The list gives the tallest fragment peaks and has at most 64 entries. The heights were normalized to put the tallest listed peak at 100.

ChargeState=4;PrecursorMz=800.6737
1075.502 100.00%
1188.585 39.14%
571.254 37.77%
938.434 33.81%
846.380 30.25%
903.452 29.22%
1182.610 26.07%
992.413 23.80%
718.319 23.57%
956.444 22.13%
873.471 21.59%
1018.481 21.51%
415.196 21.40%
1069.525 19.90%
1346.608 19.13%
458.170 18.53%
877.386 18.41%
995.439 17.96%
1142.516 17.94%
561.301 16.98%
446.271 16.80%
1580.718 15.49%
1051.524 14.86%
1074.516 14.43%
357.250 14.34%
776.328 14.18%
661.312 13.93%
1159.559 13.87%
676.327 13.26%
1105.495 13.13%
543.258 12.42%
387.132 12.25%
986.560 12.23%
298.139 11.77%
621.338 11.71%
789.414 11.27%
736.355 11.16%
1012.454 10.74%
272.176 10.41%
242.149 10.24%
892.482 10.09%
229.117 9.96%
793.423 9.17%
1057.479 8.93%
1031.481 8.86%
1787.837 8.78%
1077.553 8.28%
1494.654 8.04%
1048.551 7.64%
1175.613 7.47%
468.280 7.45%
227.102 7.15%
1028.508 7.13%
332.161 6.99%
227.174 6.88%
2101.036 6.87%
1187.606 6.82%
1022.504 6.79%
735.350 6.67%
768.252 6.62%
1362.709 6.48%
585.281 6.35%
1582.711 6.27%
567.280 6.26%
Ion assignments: 873.47 is y(8); 357.25 is y(3); 986.56 is y(9); 892.48 is b(8); 793.42 is b(7); 468.28 is y(4)-NH3; 2101.04 is b(18)
Top hit: INHTLVDVISLKPEHC(cam)EDILSSVDQPLK 60%

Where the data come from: The biological material was derived from Schistosoma mansoni. Sample details: material: male posterior third (back end); time: adult, 45 days after mouse infection; sex: male. The protease here was trypsin.